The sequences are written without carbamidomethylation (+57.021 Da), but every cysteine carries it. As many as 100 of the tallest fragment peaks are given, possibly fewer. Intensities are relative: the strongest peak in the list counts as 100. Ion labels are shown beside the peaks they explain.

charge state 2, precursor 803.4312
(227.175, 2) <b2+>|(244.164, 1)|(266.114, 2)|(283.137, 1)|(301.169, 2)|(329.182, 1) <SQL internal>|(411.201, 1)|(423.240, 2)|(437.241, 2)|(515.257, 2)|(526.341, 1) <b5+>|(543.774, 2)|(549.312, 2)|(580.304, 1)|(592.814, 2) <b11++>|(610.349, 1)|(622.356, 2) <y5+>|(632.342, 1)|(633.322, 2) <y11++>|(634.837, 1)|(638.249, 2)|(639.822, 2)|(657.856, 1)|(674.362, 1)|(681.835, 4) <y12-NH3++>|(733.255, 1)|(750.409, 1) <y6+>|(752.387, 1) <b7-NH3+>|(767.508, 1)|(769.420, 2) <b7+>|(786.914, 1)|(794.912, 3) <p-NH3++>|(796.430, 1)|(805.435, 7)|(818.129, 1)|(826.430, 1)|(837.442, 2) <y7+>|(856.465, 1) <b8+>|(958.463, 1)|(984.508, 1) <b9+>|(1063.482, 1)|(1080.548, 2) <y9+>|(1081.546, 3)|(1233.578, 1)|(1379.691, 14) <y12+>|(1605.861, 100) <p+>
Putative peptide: LINGKNESQLSQFK 99%
Modified residues: none
Theoretical neutral mass: 1604.8522 Da
Matched intensity: 75%
Cleavages seen: 7 of 13
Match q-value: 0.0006
Organism: Flavobacterium johnsoniae
Residues the ladder does not order: G4-K5, N6-E7, L10-S11, Q12-K14

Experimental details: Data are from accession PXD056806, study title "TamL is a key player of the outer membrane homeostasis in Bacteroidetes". Source organism: Flavobacterium johnsoniae. Recorded for this sample: medium: CYE medium. Protease: trypsin. Spectra were acquired on timsTOF Pro.